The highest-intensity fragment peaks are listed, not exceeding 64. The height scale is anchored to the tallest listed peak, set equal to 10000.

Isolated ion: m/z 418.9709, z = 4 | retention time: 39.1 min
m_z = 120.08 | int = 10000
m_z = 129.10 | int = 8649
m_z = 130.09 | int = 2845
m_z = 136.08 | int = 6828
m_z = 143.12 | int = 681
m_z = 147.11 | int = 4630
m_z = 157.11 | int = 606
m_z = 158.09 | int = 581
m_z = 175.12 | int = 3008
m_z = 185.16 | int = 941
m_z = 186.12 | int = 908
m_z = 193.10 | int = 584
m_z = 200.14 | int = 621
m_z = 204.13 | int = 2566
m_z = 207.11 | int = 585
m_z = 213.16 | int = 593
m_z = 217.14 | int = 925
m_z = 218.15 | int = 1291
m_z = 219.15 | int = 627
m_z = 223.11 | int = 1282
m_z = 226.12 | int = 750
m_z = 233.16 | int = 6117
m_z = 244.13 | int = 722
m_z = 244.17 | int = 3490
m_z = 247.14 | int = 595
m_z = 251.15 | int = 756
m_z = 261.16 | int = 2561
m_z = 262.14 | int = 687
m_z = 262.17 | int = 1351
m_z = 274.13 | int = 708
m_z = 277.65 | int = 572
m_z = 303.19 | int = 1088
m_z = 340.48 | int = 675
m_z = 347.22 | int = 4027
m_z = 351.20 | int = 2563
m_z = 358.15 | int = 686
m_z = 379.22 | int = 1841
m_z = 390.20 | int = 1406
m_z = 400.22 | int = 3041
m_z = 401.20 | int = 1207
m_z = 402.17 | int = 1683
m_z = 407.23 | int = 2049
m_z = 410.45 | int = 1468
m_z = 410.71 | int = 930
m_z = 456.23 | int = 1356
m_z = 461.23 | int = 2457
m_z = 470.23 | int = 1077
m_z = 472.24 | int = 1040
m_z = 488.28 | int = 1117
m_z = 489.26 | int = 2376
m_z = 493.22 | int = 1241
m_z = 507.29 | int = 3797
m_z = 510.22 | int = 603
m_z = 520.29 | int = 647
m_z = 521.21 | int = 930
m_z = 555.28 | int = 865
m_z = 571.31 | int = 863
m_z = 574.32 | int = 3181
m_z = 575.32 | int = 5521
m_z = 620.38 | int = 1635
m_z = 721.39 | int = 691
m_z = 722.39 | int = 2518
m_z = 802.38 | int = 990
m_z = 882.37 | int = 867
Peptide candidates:
1. NPDRNVGYHLGVFGK	99%
Theoretical neutral mass: 1671.8481 Da
Bonds covered: 7 of 14
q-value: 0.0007
Observed mass: 1671.854 Da
Residues the ladder does not order: N1-V6, G7-Y8, G11-V12
Fragment annotation: Imm-F (120.08); y1-H2O (129.10); y1-NH3 (130.09); Imm-Y (136.08); y1 (147.11); y2-H2O (186.12); y2 (204.13); y3 (351.20); int GYH (358.15); y7^2 (379.22); y9^2 (489.26); y5 (507.29); y6 (620.38)

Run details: Material from Maribacter sp. MAR_2009_72 was analysed. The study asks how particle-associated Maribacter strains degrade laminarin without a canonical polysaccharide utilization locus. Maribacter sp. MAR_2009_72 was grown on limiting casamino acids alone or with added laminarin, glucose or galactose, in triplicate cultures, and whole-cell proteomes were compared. The sample: strain: MAR_2009_72 (DSM 29384); material: cells; medium: HaHa_100V with 0.3 g/L casamino acids; treatment: galactose; dose: 2 g/L; time: harvest at OD600 0.25. The digesting enzyme was trypsin. Instrument: Q Exactive HF (fragmentation by HCD).